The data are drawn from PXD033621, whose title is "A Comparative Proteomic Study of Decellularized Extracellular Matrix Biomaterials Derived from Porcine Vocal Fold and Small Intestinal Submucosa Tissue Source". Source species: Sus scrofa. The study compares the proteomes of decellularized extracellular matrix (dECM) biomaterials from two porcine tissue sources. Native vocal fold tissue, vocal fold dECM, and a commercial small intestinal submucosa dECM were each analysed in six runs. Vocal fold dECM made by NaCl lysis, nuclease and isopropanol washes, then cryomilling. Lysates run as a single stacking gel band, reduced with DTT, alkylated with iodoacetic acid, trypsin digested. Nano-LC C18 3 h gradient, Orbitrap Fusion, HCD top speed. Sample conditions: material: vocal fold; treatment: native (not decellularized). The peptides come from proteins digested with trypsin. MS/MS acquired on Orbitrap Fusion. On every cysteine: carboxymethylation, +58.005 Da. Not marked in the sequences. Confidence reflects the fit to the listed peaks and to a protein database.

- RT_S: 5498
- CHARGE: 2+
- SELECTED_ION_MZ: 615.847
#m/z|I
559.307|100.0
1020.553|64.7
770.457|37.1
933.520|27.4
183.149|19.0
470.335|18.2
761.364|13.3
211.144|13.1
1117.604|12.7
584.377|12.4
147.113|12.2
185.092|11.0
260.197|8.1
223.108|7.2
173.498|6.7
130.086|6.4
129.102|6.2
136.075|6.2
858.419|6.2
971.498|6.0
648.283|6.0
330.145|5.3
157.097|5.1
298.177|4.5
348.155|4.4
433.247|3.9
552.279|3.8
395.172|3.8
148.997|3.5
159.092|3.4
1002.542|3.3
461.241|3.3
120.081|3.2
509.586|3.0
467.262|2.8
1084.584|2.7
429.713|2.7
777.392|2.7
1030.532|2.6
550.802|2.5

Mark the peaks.
y1+ +K 147.113, y2+ +I 260.197, y4+ +PL 470.335, y5+ +N 584.377, y6+ +W 770.457, y7+ +Y 933.520, y7++ 467.262, y8+ +S 1020.553, y9+ +P 1117.604, y9++ 559.307, b2+ +LP 211.144, b3+ +S 298.177, b4+ +Y 461.241, b6+ +WN 761.364, b7+ +P 858.419, b8+ +L 971.498, b9+ +I 1084.584, y1-H2O+ 129.102, y1-NH3+ 130.086, y8-H2O+ 1002.542, a2+ 183.149, a4+ 433.247, int(PS-CO) 157.097, int(PS) 185.092, int(PSY-H2O) 330.145, int(PSY) 348.155, int(PSYWN) 648.283, imm Y 136.075, imm W 159.092

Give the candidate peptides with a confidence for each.
  LPSYWNPLIK	very high

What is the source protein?
Uncharacterized protein (A0A8D0NN68), residues 39 to 48; it is shared, with other genes numbering 5.

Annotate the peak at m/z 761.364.
Ion: b6+. m/z: 761.364. Corresponds to the first 6 residues (LPSYWN), charge 1+.

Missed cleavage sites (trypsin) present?
No.

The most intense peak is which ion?
The ion y9++ accounts for m/z 559.307: the last 9 residues (PSYWNPLIK), charge 2+.